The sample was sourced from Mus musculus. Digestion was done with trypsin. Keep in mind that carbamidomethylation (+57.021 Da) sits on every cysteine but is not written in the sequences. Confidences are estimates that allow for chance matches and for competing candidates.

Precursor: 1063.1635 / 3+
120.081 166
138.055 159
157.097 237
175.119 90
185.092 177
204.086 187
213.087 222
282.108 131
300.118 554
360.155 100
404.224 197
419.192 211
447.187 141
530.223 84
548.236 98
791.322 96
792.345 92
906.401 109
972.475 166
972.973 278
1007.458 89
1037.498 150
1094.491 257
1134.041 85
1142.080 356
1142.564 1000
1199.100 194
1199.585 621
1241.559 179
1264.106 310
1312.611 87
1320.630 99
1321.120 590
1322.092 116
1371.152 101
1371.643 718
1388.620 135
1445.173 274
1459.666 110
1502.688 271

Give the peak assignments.
175.119 is y1 +R | 404.224 is y4 +GTA | 1007.458 is y9 | 1094.491 is y10 +S | 1241.559 is y11 +F | 1388.620 is y12 +F | 1459.666 is y13 +A | 972.475 is y17²⁺ | 1320.630 is y23²⁺ | 1371.152 is y24²⁺ +T | 185.092 is b2 +SP | 300.118 is b3 +D | 447.187 is b4 +F | 548.236 is b5 +T | 791.322 is b7 +NE | 282.108 is b3-H2O | 530.223 is b5-H2O | 157.097 is a2 | 419.192 is a4 | 213.087 is internal-PD | 360.155 is internal-PDF | 120.081 is imm. F | 972.973 is y17²⁺ 13C

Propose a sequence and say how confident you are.
SPDFTNENPLETRNIAFFSTNCVEGTAR
Assignment confidence: 99%

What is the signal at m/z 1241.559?
The peak at m/z 1241.559 is y11: the last 11 residues (FSTNCVEGTAR), charge 1+.

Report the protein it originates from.
Sodium/potassium-transporting ATPase subunit alpha-1 (Atp1a1, Q8VDN2), residues 228 to 255.